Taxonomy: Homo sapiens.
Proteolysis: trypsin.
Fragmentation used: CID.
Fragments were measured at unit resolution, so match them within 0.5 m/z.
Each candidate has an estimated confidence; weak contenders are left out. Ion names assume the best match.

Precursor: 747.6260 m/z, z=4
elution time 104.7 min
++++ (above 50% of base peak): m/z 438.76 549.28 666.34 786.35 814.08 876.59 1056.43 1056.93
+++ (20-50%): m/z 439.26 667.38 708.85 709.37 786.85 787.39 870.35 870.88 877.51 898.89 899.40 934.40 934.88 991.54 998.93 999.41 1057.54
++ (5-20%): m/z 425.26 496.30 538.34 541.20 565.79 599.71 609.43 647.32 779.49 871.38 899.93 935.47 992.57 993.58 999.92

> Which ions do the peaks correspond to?
1056.93 (b16++) | 666.34 (y6+) | 876.59 (y8+) | 814.08 (y22+++) | 786.35 (b10++) | 438.76 (y8++) | 549.28 (b2+) | 899.40 (b13++) | 877.51 (y8+ M+1) | 870.35 (b12++) | 667.38 (y6+ M+1) | 934.88 (b14++) | 709.37 (y14++) | 991.54 (y9+) | 999.41 (b15++) | 425.26 (y3+) | 538.34 (y4+) | 779.49 (y7+) | 993.58 (b6+) | 496.30 (y9++) | 647.32 (b8++) | 992.57 (y9+ M+1) | 609.43 (y5+) | 565.79 (b7++ or y16+++)

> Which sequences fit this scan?
1) [TMTpro]-EDPAYLHYYDPAGAEDPLGAIHLR (confidence 0.99)

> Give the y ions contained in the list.
y3, y4, y5, y6, y7, y8, y9, y14 and y22.

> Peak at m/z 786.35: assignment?
The signal at m/z 786.35 is annotated b10++: the first 10 residues (EDPAYLHYYD), charge 2+.